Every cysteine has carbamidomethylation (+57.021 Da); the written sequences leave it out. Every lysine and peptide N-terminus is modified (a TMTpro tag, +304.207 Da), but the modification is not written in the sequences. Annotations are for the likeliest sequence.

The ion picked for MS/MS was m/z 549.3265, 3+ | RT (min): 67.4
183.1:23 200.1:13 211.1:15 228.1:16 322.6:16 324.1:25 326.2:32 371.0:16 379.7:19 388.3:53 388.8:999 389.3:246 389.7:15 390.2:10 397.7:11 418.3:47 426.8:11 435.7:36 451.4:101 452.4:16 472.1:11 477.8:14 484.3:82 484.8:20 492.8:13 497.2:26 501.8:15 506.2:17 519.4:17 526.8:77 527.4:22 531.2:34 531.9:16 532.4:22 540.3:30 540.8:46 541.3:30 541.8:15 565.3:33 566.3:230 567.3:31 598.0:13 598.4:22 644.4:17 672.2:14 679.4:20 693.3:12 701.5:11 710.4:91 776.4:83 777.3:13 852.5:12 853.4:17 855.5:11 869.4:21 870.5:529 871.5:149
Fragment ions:
  451.4 y1
  566.3 y2
  776.4 y4
  388.8 y4++
  418.3 b1
  870.5 b5
  435.7 b5++
  484.3 b6++
  540.8 b7++
  598.4 b8++
  452.4 y1 isotope
  567.3 y2 isotope
  777.3 y4 isotope
  871.5 b5 isotope
Putative peptide: IEPPEPIDK (confidence 99%)
Elemental formula: C63[13C]14H126N12[15N]4O22; Error: -0.4 ppm; Matched intensity: 67%; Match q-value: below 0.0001; From protein: Glutamine synthetase (KY5_2186, A0A291Q6Z0); Location: 387-395; Protein's organism: Streptomyces formicae; Order not shown by the fragments: E2-E5

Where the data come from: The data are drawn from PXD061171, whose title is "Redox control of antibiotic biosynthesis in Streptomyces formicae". Sample species: Streptomyces formicae. The protein sample was treated with trypsin for digestion. MS/MS on Orbitrap Eclipse, fragmentation by CID. MS2 resolution: low (0.5 m/z tolerance).